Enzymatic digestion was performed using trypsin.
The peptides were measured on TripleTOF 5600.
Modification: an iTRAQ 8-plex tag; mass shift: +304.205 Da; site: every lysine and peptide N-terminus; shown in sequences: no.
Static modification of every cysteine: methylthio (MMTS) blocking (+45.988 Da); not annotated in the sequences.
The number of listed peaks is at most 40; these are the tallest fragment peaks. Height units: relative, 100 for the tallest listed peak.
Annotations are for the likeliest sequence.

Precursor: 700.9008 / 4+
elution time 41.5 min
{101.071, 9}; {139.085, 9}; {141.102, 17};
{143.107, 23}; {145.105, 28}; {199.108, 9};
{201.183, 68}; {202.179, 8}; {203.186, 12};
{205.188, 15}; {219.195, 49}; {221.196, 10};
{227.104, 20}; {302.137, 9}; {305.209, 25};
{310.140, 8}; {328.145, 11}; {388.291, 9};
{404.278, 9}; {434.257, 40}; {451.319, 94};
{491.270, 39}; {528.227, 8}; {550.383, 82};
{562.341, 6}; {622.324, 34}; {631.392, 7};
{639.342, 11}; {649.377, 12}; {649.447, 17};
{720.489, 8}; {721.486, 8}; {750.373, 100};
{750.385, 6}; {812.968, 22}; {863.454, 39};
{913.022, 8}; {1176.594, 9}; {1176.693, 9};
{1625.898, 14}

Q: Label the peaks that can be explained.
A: 451.32 -> y1 +K, 550.38 -> y2 +V, 649.45 -> y3 +V, 720.49 -> y4 +A, 1176.69 -> y8, 913.02 -> y11++ +SEK, 434.26 -> b1 +E, 491.27 -> b2 +G, 622.32 -> b3 +M, 750.37 -> b4 +Q, 863.45 -> b5 +L, 812.97 -> b9++, 199.11 -> PE-CO internal, 227.10 -> PE internal, 528.23 -> PETEA internal, 649.38 -> SEK internal, 101.07 -> immonium Q, 305.21 -> whole tag

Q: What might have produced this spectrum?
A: EGMQLISEKPETEAVVK (high, 99%)

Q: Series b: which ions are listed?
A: b1, b2, b3, b4, b5 and b9.

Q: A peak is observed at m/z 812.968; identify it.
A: That's b9++ at m/z 812.968, in other words the first 9 residues (EGMQLISEK), charge 2+.